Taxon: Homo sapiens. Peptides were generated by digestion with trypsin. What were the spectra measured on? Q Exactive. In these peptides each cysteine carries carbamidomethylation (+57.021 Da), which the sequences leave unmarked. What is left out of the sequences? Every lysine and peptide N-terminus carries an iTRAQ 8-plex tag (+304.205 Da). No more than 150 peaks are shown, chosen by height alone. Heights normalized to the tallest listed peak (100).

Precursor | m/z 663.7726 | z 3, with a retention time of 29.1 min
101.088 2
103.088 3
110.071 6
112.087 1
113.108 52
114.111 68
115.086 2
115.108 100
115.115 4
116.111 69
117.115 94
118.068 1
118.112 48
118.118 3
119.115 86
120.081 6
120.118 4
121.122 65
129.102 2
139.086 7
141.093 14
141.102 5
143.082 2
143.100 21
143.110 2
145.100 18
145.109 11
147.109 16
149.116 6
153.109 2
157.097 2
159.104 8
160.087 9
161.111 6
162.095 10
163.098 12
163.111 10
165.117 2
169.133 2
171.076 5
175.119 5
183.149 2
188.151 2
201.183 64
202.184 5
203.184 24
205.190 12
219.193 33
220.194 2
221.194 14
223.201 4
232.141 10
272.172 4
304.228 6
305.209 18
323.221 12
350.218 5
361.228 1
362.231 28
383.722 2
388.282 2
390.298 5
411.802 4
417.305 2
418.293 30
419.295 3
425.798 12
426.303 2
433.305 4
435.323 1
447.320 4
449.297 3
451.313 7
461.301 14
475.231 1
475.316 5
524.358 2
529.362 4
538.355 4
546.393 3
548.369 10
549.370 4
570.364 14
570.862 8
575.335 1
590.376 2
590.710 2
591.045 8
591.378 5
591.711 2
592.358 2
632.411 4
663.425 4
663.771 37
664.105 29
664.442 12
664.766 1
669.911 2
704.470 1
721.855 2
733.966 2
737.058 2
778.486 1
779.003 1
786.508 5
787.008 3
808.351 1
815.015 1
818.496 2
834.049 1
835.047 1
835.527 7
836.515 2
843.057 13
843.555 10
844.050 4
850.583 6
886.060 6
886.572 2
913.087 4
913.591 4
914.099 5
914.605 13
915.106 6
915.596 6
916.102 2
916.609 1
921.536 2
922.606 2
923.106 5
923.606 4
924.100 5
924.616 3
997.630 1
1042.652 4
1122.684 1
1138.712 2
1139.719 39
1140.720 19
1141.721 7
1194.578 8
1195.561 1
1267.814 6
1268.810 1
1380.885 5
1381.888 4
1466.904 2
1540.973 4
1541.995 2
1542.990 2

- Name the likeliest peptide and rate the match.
  LKPGAPLRPK (99%)

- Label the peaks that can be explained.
  - reporter, 115.108
- reporter, 117.115
- reporter, 119.115
- reporter, 116.111
- reporter, 114.111
- reporter, 121.122
- reporter, 113.108
- reporter, 118.112
- y8, 1139.719
- prec+++, 663.771
- b1, 418.293
- prec+++ M+1, 664.105
- y8 M+1, 1140.720
- tag ion, 305.209
- y8++, 570.364
- y5, 914.605
- b2++, 425.798
- prec+++ M+2, 664.442
- y2, 548.369
- y8++ M+1, 570.862
- y1, 451.313
- y8 M+2, 1141.721
- b7-H2O, 1267.814
- b2, 850.583
- y9++, 786.508
- a1, 390.298
- y1-H2O, 433.305
- y2 M+1, 549.370
- reporter, 120.118
- reporter, 115.115
- y7, 1042.652
- b5++, 538.355
- y9++ M+1, 787.008
- y5-NH3++, 449.297
- b1 M+1, 419.295
- reporter, 118.118
- b2++ M+1, 426.303
- b7-H2O M+1, 1268.810
- R-NH3 immonium, 112.087
- y8-NH3, 1122.684
- y3, 704.470

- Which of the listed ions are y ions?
  y1, y2, y3, y5, y7, y8 and y9.

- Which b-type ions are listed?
  b1, b2 and b5.

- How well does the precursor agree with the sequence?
  The calculated m/z comes out at 663.7748, for an error of -3.4 ppm.

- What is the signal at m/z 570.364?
  You are looking at y8++ at m/z 570.364, which corresponds to the last 8 residues (PGAPLRPK), charge 2+.